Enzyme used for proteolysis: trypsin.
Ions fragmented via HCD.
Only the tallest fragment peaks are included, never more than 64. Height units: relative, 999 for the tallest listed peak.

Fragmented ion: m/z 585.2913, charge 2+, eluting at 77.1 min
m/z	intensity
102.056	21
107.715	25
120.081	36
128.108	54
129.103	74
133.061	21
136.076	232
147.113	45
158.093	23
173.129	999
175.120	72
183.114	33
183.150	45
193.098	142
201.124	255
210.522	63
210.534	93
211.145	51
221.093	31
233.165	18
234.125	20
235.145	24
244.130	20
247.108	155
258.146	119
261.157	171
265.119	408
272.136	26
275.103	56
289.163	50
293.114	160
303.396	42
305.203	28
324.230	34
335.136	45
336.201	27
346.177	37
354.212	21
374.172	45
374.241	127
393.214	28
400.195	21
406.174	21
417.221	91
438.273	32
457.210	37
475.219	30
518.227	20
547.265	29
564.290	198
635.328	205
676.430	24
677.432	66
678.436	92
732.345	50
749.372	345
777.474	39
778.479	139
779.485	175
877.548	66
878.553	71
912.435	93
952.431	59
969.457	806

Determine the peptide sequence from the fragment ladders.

The 2+ precursor ion, m/z 585.2913, has neutral mass 1168.568 Da.

y ladder, read from the C-terminal end, beginning with water plus a proton (19.018):
y1 175.120: +156.102 = R
y2 289.163: +114.043 = N
y3 417.221: +128.058 = Q
y4 564.290: +147.069 = F
y5 635.328: +71.038 = A
y6 749.372: +114.044 = N
y7 912.435: +163.063 = Y
y8 969.457: +57.022 = G
Whole peptide (MH+) minus the last y ion: 200.12 = a gap, perhaps L/I + S, or T + V

b ladder from the N-terminus, baseline proton = 1.007:
b2 201.124: +200.117 = a gap, perhaps L/I + S, or T + V
b3 258.146: +57.022 = G

Together the steps give [200.117 Da]GYNAFQNR, with each open stretch written as its mass.

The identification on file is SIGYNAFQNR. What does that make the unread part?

200.117 = SI (calculated 200.116)
The whole peptide comes to 1168.563 Da, against 1168.568 measured.

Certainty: 99%
Matched peaks:
120.081  Imm-F
136.076  Imm-Y
158.093  y1-NH3
173.129  a2
175.120  y1
183.114  b2-H2O
193.098  internal GY-CO
201.124  b2
221.093  internal GY
258.146  b3
272.136  y2-NH3
289.163  y2
335.136  internal GYN
400.195  y3-NH3
406.174  internal GYNA
417.221  y3
518.227  b5-NH3
547.265  y4-NH3
564.290  y4
635.328  y5
732.345  y6-NH3
749.372  y6
912.435  y7
952.431  y8-NH3
969.457  y8